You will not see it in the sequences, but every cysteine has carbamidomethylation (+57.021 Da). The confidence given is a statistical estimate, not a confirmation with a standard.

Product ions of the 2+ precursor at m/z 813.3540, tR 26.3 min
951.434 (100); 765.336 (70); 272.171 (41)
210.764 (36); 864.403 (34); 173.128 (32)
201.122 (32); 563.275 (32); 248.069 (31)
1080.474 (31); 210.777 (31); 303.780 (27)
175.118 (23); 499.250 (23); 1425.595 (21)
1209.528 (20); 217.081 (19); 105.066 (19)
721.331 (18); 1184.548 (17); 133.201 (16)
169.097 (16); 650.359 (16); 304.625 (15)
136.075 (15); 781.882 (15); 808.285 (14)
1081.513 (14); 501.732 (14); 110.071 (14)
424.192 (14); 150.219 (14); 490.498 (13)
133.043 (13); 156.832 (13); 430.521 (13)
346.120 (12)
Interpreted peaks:
* 173.128 = a2
* 175.118 = y1
* 201.122 = b2
* 217.081 = internal-TD
* 424.192 = y8-17^2
* 563.275 = y5
* 765.336 = y7
* 864.403 = y8
* 951.434 = y9
* 1080.474 = y10
* 1209.528 = y11
* 1425.595 = y13
Proposed sequence: SLTDEESVSDTESAR
Reliability: 90%
Mods: none; Formula: C63H104N18O32; Calculated monoisotopic mass: 1624.7064 Da; Precursor error: -8.0 ppm; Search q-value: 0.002; Protein match: Protein scribble homolog (LOC116293185, A0A6P8HJ82); Position in protein: 511-525; Precursor neutral mass: 1624.693 Da

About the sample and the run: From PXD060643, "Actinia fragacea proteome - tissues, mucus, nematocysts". Source organism: Actinia fragacea. Sample details: extract: SDT buffer protein extract, trypsin digest. The proteins had been digested by trypsin. Spectra were acquired by HCD fragmentation; the instrument was Q Exactive HF.